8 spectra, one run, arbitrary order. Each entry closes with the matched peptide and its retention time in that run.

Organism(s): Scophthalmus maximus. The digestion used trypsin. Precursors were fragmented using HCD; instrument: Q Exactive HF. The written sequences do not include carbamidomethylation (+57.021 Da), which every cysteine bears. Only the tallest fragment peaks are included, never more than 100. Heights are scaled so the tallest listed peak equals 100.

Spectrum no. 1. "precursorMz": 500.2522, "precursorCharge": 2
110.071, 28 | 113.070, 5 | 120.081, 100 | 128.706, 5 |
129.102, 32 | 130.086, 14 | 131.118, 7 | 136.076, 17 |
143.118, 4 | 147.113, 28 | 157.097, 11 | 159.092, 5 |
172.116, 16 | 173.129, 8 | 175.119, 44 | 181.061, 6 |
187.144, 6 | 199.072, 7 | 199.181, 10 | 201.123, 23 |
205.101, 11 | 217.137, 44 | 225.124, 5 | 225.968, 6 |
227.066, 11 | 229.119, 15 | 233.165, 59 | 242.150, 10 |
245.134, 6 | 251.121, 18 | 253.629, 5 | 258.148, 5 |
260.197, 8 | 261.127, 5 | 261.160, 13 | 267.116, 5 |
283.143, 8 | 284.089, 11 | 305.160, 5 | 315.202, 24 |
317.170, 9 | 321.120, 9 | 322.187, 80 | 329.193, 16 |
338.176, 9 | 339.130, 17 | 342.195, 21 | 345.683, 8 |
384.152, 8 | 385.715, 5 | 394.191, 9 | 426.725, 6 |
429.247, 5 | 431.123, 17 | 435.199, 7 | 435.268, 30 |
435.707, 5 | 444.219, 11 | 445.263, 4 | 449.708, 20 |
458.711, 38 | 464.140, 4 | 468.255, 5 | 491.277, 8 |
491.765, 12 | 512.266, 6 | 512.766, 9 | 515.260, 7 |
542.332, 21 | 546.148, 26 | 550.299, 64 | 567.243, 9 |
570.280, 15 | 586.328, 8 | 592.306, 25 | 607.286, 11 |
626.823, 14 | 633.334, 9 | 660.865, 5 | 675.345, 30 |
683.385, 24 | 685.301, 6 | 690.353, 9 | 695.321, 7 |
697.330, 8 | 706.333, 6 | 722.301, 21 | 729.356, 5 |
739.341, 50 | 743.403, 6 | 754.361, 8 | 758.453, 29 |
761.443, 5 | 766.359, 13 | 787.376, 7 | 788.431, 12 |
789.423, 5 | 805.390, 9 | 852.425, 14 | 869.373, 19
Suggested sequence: FLM(ox)YNPAK
Certainty: confident
Could also be: none
Ion assignments:
y1: 147.113
y3: 315.202
y4: 429.247
y5: 592.306
y6: 739.341
y7: 852.425
y7 2+: 426.725
b2: 261.160
b5: 685.301
y1-H2O: 129.102
y1-NH3: 130.086
y2-NH3: 201.123
y6-CH4SO: 675.345
y7-CH4SO: 788.431
a2: 233.165
p-CH4SO 2+: 468.255
imm(F): 120.081
imm(Y): 136.076
Elution time: 20.6 minutes

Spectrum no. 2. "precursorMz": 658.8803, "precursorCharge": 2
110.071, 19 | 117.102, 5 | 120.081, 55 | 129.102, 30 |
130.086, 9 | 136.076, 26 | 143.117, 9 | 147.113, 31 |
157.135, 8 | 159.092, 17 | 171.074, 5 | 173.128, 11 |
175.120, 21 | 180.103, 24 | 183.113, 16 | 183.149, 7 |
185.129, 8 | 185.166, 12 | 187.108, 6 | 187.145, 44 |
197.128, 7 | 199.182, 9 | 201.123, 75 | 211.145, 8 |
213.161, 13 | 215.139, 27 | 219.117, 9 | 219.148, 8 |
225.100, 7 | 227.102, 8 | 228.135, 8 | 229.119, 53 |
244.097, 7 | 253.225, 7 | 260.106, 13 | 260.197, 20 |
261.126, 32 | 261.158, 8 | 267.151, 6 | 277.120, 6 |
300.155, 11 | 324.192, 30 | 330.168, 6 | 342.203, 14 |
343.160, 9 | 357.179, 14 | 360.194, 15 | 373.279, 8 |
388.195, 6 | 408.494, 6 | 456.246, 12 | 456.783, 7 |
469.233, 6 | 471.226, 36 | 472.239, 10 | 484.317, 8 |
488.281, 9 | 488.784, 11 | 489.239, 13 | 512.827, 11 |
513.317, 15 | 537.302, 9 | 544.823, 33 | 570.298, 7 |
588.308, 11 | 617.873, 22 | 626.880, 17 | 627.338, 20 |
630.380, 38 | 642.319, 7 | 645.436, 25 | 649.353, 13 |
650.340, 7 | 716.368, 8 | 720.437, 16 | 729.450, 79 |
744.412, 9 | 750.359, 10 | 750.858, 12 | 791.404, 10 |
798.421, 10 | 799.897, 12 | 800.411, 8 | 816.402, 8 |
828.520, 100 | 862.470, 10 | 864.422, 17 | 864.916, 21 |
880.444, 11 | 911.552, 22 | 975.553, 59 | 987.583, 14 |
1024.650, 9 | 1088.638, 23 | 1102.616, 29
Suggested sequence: EVLM(ox)VVEQILK
Certainty: confident
Could also be: none
Ion assignments:
y1: 147.113
y2: 260.197
y3: 373.279
y5: 630.380
y6: 729.450
y7: 828.520
y8: 975.553
y8 2+: 488.281
y9: 1088.638
y9 2+: 544.823
b2: 229.119
b3: 342.203
b4: 489.239
b5: 588.308
y1-H2O: 129.102
y1-NH3: 130.086
y4-NH3: 484.317
y8-CH4SO: 911.552
y9-CH4SO 2+: 512.827
b3-H2O: 324.192
b4-H2O: 471.226
b5-H2O: 570.298
a2: 201.123
p-CH4SO 2+: 626.880
VL-CO internal: 185.166
VL internal: 213.161
LM(ox) internal: 261.126
VEQ internal: 357.179
VLM(ox) internal: 360.194
VVEQ internal: 456.246
y8 2+ M+1: 488.784
Elution time: 71.9 minutes

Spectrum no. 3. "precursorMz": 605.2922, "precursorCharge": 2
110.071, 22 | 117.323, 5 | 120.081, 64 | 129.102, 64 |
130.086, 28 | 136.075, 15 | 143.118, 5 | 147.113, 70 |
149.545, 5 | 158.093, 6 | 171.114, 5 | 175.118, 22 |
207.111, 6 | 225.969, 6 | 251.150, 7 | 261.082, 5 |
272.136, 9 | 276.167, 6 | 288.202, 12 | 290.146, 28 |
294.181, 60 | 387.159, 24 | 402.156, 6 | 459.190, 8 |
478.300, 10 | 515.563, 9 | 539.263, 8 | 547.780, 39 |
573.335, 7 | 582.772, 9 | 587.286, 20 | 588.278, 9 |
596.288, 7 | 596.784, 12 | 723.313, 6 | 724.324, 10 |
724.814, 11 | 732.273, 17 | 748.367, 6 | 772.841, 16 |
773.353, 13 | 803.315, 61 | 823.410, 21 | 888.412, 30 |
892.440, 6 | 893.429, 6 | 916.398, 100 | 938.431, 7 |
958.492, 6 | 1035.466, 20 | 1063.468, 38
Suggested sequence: DRDESEALFK
Certainty: confident
Could also be: none
Ion assignments:
y1: 147.113
y2: 294.181
y4: 478.300
y7: 823.410
y8: 938.431
y9 2+: 547.780
b2: 272.136
b3: 387.159
b6: 732.273
b7: 803.315
b7 2+: 402.156
b8: 916.398
b9: 1063.468
y1-H2O: 129.102
y1-NH3: 130.086
y9-NH3 2+: 539.263
a9: 1035.466
p-H2O 2+: 596.288
p-NH3 2+: 596.784
imm(F): 120.081
Elution time: 17.6 minutes

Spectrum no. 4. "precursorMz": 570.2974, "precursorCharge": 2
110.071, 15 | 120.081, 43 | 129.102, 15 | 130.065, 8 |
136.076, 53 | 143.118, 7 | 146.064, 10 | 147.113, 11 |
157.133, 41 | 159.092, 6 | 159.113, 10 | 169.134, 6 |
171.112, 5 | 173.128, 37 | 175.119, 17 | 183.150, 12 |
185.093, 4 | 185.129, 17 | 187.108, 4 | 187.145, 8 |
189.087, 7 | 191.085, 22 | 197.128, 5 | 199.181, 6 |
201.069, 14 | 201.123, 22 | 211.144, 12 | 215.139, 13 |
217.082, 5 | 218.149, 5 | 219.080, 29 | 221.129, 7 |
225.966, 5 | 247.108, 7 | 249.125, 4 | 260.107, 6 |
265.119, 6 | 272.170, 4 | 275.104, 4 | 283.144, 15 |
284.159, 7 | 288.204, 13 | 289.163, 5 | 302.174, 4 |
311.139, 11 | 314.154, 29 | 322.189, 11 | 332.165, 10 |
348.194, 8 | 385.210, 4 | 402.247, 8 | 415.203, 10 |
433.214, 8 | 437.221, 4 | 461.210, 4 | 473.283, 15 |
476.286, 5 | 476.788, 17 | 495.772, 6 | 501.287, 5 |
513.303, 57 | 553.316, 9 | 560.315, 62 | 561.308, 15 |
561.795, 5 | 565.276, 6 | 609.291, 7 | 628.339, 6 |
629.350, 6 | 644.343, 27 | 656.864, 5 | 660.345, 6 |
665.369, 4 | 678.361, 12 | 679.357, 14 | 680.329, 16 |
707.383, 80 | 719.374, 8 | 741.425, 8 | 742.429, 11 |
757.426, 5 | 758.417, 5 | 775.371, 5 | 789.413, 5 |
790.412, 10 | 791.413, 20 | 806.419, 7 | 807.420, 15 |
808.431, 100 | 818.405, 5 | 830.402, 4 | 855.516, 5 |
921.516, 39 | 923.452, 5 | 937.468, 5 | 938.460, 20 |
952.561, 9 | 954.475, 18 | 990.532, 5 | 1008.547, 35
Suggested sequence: MSLTFSAINR
Certainty: confident
Could also be: none
Ion assignments:
y1: 175.119
y2: 289.163
y3: 402.247
y4: 473.283
y5: 560.315
y6: 707.383
y7: 808.431
y8: 921.516
y9: 1008.547
b2: 219.080
b3: 332.165
b4: 433.214
y9-H2O: 990.532
y9-H2O 2+: 495.772
b2-H2O: 201.069
b3-H2O: 314.154
b4-H2O: 415.203
a2: 191.085
AI-CO internal: 157.133
SL-CO internal: 173.128
AI internal: 185.129
LT-CO internal: 187.145
LT-H2O internal: 197.128
SL internal: 201.123
LT internal: 215.139
TF-CO internal: 221.129
TF internal: 249.125
SLT-H2O internal: 284.159
SLT internal: 302.174
imm(F): 120.081
Elution time: 42.7 minutes

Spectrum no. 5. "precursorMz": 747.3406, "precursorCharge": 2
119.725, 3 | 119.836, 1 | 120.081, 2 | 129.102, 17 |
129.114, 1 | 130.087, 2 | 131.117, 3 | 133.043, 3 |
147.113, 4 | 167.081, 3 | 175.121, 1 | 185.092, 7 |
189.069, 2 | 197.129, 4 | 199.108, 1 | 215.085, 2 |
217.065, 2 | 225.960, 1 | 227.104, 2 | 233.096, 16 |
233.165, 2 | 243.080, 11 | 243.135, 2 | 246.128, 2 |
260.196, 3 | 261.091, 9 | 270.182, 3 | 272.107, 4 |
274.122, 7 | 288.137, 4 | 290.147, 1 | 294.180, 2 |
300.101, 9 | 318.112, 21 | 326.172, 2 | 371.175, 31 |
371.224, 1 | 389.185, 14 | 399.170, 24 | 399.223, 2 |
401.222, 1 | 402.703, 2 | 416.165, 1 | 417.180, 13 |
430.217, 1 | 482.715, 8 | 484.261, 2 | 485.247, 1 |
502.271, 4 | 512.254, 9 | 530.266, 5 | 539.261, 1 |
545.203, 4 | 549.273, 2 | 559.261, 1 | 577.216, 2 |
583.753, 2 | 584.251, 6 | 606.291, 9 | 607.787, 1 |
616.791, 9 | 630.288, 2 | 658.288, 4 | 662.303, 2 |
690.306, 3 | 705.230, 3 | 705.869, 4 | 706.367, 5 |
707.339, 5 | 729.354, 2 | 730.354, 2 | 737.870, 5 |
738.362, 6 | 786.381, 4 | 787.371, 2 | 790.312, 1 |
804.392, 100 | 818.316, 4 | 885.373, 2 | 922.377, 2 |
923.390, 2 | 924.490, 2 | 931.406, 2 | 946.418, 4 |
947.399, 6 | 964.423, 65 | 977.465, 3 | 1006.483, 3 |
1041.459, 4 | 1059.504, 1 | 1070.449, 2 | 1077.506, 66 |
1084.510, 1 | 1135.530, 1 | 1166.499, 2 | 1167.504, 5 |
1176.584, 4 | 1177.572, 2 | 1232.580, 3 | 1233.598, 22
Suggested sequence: EMGVLCPTGCELK
Certainty: confident
Could also be: none
Ion assignments:
y1: 147.113
y2: 260.196
y4: 549.273
y5: 606.291
y6: 707.339
y7: 804.392
y7 2+: 402.703
y8: 964.423
y8 2+: 482.715
y9: 1077.506
y9 2+: 539.261
y10: 1176.584
y11: 1233.598
b2: 261.091
b3: 318.112
b4: 417.180
b5: 530.266
y1-H2O: 129.102
y1-NH3: 130.087
y3-H2O: 371.224
y7-H2O: 786.381
y7-NH3: 787.371
y8-H2O: 946.418
y8-NH3: 947.399
y9-H2O: 1059.504
b2-H2O: 243.080
b3-H2O: 300.101
b4-H2O: 399.170
b5-H2O: 512.254
a2: 233.096
a4: 389.185
a5: 502.271
MG internal: 189.069
PT internal: 199.108
EL internal: 243.135
LC-CO internal: 246.128
GVL internal: 270.182
LC internal: 274.122
MGV internal: 288.137
LCP internal: 371.175
MGVL internal: 401.222
PTGCE internal: 545.203
PTGCEL internal: 658.288
imm(C(cam)): 133.043
Elution time: 34.0 minutes

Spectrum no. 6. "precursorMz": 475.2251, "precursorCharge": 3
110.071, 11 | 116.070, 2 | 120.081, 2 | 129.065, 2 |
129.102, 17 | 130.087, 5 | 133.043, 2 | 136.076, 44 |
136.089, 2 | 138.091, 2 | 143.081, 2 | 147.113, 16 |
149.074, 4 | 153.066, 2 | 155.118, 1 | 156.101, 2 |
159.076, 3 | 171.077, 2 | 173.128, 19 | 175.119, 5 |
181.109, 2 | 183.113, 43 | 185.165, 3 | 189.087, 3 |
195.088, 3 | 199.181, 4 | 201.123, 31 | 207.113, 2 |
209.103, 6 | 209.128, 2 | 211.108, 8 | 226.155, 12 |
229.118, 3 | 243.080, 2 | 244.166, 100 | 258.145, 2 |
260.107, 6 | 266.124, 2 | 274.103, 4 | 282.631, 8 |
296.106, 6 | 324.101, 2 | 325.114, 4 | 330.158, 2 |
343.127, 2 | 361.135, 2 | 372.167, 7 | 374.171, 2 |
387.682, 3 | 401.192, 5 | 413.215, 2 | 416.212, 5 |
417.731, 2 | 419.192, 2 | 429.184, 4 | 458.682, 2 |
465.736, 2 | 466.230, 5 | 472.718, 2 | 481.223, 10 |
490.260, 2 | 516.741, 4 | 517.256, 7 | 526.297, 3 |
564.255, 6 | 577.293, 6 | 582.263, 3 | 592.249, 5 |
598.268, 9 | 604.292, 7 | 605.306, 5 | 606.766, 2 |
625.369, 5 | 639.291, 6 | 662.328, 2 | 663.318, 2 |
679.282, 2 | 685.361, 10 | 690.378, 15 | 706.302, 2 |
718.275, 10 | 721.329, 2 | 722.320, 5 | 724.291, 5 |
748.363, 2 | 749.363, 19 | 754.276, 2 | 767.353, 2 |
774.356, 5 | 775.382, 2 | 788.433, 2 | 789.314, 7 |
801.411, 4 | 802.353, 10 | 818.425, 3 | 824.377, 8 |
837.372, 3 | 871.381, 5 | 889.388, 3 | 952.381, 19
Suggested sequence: EVYAHGYSTGDPK
Certainty: probable
Could also be: none
Ion assignments:
y1: 147.113
y2: 244.166
y4: 416.212
y5: 517.256
y6: 604.292
y7: 767.353
y8: 824.377
y9 2+: 481.223
y10 2+: 516.741
y11 2+: 598.268
b2: 229.118
y1-H2O: 129.102
y1-NH3: 130.087
y2-H2O: 226.155
b2-H2O: 211.108
b3-H2O: 374.171
b5-H2O: 582.263
b6-H2O: 639.291
b7-H2O: 802.353
b8-H2O: 889.388
a2: 201.123
TG internal: 159.076
ST-H2O internal: 171.077
AH-CO internal: 181.109
ST internal: 189.087
HG internal: 195.088
AH internal: 209.103
AHG internal: 266.124
TGD internal: 274.103
STGD internal: 361.135
YAH internal: 372.167
YAHG internal: 429.184
imm(H): 110.071
imm(Y): 136.076
Probable second peptide in the scan: CYVLHEK [z=2] - b2 324.101, y3 413.215, y4 526.297, y5 625.369, y6 788.433
Elution time: 6.3 minutes

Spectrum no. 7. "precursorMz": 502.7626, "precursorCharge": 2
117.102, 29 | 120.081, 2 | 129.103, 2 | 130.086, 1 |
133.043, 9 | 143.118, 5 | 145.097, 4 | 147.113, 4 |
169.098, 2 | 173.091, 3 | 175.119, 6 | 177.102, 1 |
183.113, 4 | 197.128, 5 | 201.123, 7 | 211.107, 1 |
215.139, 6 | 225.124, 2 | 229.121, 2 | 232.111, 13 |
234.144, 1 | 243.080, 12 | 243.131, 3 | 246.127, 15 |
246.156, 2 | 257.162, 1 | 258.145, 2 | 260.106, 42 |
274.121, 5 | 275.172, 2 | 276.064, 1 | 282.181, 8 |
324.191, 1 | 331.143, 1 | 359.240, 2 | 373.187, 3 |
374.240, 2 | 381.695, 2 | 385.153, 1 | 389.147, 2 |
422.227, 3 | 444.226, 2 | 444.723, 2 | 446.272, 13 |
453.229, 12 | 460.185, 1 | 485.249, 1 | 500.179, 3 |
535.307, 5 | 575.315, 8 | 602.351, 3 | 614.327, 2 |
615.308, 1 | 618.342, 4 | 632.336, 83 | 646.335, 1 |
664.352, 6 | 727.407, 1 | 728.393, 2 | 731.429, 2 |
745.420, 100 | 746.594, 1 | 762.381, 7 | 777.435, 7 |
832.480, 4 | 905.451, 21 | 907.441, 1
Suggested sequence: VCLGESLAR
Certainty: confident
Could also be: none
Ion assignments:
y1: 175.119
y2: 246.156
y3: 359.240
y4: 446.272
y5: 575.315
y6: 632.336
y7: 745.420
y8: 905.451
y8 2+: 453.229
b2: 260.106
b3: 373.187
y6-H2O: 614.327
y6-NH3: 615.308
y7-H2O: 727.407
y7-NH3: 728.393
y8-H2O 2+: 444.226
a2: 232.111
SL-H2O internal: 183.113
SL internal: 201.123
CL-CO internal: 246.127
CL internal: 274.121
CLG internal: 331.143
CLGE internal: 460.185
imm(C(cam)): 133.043
y8-H2O 2+ M+1: 444.723
Probable second peptide in the scan: EVLELSTSK [z=2] - y1 147.113, y2 234.144, y4 422.227, y5 535.307, y6 664.352, y7 777.435
Elution time: 20.4 minutes

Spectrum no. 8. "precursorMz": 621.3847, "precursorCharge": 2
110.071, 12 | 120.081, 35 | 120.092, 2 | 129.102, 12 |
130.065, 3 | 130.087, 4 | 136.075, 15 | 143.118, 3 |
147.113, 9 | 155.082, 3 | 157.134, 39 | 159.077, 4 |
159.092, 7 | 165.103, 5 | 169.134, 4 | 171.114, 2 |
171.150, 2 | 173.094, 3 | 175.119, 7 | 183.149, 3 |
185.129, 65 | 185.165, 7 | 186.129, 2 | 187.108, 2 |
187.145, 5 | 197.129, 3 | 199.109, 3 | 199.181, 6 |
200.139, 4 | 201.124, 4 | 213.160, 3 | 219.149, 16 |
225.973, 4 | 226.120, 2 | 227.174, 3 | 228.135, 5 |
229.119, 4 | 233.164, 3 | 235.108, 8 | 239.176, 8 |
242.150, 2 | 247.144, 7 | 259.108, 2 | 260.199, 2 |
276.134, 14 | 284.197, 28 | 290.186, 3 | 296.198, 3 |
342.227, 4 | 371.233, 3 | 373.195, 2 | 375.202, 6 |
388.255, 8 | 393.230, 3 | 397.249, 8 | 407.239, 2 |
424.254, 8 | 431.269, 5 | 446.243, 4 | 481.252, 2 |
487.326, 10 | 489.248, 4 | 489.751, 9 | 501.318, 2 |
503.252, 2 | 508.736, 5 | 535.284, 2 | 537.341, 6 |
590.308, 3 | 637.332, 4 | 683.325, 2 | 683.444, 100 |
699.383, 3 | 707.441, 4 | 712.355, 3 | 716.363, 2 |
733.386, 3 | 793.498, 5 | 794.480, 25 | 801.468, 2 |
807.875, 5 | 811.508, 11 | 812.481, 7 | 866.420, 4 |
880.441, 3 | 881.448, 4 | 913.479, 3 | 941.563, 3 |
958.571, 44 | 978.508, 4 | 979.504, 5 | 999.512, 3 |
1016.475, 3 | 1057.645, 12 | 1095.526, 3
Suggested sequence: ALVFQPVVQLK
Certainty: confident
Could also be: none
Ion assignments:
y1: 147.113
y2: 260.199
y3: 388.255
y4: 487.326
y6: 683.444
y6 2+: 342.227
y7: 811.508
y8: 958.571
y9: 1057.645
b2: 185.129
b3: 284.197
b4: 431.269
y1-H2O: 129.102
y1-NH3: 130.087
y3-NH3: 371.233
y7-NH3: 794.480
a2: 157.134
PV-CO internal: 169.134
LV-CO internal: 185.165
PV internal: 197.129
VQ-CO internal: 200.139
LV internal: 213.160
VF-CO internal: 219.149
QP internal: 226.120
VQ internal: 228.135
QL internal: 242.150
VF internal: 247.144
FQ internal: 276.134
PVV internal: 296.198
VFQ internal: 375.202
QPVV internal: 424.254
PVVQL internal: 537.341
imm(F): 120.081
Elution time: 58.0 minutes